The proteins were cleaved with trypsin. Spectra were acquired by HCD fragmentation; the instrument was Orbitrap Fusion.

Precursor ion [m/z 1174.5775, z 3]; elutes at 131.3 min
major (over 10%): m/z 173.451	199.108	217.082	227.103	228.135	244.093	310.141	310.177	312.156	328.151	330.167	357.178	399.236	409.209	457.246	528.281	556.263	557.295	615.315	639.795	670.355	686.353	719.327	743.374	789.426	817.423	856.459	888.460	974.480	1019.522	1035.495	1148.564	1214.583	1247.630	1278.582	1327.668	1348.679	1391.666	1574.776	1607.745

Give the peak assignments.
199.108 int EP-CO, 217.082 int SE, 227.103 int EP, 228.135 int LN, 244.093 int NE, 310.141 int PET-H2O, 310.177 y2, 312.156 int ELS-H2O, 328.151 int PET, 330.167 int ELS, 357.178 int NEL, 399.236 b3, 457.246 y3, 528.281 y4, 556.263 int PETVE, 615.315 y5, 639.795 b11 2+, 670.355 b6, 686.353 y6, 719.327 int PETVEY, 743.374 y7, 789.426 a7, 817.423 b7, 856.459 y8, 888.460 b8, 974.480 b17 2+, 1019.522 y9, 1035.495 b9, 1148.564 y10, 1214.583 b11-CH4SO, 1247.630 y11, 1278.582 b11, 1327.668 b12-CH4SO, 1348.679 y12, 1391.666 b12, 1574.776 y14, 1607.745 b14

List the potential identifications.
1. RLEPSSFAM[Oxidation]NELSELNLPETVEYIGASAFYK | 99%

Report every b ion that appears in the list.
b3, b6, b7, b8, b9, b11, b12, b14 and b17.

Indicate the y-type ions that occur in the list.
y2, y3, y4, y5, y6, y7, y8, y9, y10, y11, y12 and y14.

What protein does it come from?
Leucine-rich repeat domain-containing protein (HMPREF0397_0753, D5RC18), residues 117 to 147.